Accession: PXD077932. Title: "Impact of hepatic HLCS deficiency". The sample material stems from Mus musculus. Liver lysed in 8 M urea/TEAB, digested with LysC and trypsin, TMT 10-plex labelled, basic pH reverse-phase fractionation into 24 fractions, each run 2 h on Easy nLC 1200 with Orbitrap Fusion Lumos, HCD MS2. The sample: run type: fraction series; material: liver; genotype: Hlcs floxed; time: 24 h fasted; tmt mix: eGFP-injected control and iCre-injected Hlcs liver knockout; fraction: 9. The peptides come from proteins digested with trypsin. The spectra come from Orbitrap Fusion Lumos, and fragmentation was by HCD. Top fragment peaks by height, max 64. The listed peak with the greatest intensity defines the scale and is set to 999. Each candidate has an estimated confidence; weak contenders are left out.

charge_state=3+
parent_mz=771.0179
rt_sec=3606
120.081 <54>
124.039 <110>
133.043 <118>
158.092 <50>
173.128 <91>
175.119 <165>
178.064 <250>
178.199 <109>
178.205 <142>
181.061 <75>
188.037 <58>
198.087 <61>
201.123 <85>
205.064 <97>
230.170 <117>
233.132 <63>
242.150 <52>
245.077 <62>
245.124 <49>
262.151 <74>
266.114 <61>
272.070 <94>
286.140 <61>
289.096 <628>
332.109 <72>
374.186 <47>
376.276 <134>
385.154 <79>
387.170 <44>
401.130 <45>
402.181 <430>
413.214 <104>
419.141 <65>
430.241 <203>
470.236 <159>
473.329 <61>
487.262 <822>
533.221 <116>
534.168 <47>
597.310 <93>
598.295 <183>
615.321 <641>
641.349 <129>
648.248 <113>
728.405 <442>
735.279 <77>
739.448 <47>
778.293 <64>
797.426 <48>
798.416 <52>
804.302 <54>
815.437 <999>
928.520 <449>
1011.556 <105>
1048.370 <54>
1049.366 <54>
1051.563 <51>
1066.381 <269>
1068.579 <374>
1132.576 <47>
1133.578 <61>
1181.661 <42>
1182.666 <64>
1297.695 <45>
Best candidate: C(+57.02)QLMDSSEDLGM(+15.99)LSIQGPASR 99%
Modified residues: carbamidomethylation on C1 and oxidation on M12
Share of listed intensity explained: 81%
Bonds covered: 15 of 20
Neutral mass: 2310.032 Da
Labelled peaks:
y8+ 815.44
y5+ 487.26
y6+ 615.32
b2+ 289.10
y9+ 928.52
y7+ 728.41
b3+ 402.18
y11-CH4SO+ 1068.58
b9+ 1066.38
y4+ 430.24
y6-NH3+ 598.30
y1+ 175.12
y5-NH3+ 470.24
a1+ 133.04
b4+ 533.22
b5+ 648.25
y10-CH4SO+ 1011.56
y4-NH3+ 413.21
internal GM(+15.99) 205.06
b2-NH3+ 272.07
y6-H2O+ 597.31
internal LS-CO 173.13
internal LS 201.12
b3-NH3+ 385.15
b6+ 735.28
y2+ 262.15
internal SED 332.11
internal DSSE 419.14
internal ED 245.08
internal DLG 286.14
y11+ 13C 1133.58
b9-H2O+ 13C 1049.37
b9-H2O+ 1048.37
b7-H2O+ 804.30
internal QL 242.15
y8-NH3+ 798.42
y1-NH3+ 158.09
y2-NH3+ 245.12
y8-H2O+ 797.43
y11+ 1132.58
a3+ 374.19
y12-CH4SO+ 1181.66